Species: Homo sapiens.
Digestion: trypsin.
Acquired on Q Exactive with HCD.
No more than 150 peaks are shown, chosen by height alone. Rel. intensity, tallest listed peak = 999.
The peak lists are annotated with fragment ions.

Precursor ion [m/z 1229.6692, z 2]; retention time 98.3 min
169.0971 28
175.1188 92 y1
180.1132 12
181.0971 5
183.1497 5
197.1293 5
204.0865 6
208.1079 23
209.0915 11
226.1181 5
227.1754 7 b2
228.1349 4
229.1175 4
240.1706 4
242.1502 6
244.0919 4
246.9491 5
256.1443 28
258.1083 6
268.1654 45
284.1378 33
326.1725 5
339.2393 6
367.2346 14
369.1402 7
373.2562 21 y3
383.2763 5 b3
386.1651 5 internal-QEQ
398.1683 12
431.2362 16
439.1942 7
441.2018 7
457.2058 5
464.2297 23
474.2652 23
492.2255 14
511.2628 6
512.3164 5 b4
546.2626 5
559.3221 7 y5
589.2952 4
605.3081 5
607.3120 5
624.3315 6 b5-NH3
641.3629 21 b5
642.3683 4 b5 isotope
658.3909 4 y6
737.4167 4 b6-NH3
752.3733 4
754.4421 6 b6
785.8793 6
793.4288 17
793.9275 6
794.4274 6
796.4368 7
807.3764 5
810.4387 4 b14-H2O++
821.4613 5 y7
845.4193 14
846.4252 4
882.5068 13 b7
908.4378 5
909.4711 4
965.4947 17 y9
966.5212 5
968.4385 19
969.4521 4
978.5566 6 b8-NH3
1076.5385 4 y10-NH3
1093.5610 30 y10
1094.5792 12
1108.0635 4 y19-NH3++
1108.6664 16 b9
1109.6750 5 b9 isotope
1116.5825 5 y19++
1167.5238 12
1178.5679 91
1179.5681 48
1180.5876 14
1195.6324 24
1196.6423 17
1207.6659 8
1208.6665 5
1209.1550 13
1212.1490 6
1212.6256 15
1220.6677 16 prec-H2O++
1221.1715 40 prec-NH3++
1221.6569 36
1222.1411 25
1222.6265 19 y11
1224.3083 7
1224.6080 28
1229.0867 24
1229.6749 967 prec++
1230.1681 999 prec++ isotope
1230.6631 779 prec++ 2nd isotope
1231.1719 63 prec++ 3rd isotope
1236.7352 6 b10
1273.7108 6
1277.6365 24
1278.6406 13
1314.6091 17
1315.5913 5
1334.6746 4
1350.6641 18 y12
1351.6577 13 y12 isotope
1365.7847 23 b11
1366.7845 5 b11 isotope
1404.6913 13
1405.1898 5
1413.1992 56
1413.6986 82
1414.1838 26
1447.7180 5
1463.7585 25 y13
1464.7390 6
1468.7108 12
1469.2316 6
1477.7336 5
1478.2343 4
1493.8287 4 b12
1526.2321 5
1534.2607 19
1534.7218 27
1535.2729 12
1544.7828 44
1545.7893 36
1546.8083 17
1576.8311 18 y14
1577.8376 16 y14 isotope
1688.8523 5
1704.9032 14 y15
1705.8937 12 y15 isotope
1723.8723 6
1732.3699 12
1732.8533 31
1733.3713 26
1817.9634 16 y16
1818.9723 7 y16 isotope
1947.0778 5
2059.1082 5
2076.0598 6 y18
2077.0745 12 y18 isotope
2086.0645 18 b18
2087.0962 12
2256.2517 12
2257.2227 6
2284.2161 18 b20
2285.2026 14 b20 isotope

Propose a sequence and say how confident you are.
LLREELQLLQEQGSYVGEVVR, secure

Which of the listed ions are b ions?
b2, b3, b4, b5, b6, b7, b9, b10, b11, b12, b18 and b20.